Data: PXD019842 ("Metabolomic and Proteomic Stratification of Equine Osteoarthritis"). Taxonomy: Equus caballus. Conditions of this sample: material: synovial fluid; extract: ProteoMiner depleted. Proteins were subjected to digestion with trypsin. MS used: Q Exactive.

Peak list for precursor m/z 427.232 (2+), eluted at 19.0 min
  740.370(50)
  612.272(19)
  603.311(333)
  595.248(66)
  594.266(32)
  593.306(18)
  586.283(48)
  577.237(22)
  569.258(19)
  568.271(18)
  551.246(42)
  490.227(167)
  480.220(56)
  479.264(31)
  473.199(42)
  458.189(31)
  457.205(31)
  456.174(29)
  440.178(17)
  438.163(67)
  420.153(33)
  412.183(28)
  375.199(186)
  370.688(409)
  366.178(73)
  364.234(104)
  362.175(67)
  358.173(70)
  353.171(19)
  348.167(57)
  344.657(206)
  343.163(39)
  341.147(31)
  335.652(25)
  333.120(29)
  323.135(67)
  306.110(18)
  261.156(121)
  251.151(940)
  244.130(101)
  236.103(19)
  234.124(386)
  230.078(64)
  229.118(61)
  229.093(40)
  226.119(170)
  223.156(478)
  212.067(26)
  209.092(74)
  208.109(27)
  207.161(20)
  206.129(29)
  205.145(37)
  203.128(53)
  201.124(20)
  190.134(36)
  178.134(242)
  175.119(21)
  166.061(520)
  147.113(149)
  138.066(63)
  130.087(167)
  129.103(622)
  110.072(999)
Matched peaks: 147.11: y1+, 261.16: y2+, 375.20: y3+, 490.23: y4+, 603.31: y5+, 740.37: y6+, 370.69: y6++, 251.15: b2+, 364.23: b3+, 479.26: b4+, 593.31: b5+, 129.10: y1-H2O+, 130.09: y1-NH3+, 244.13: y2-NH3+, 358.17: y3-NH3+, 473.20: y4-NH3+, 586.28: y5-NH3+, 362.18: y6-NH3++, 223.16: a2+, 201.12: LD-CO internal, 229.09: NN internal, 229.12: LD internal, 230.08: DN internal, 343.16: LDN internal, 366.18: HLD internal, 457.21: LDNN internal, 480.22: HLDN internal, 110.07: Imm-H
Call: LHLDNNK
Estimated confidence: confident, 99%
Formula: C36H60N12O12 | Backbone bonds with an ion: 6 of 6 | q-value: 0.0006 | Observed mass: 852.449 Da | Termini: one end was not made by the enzyme | Residues the ladder does not order: none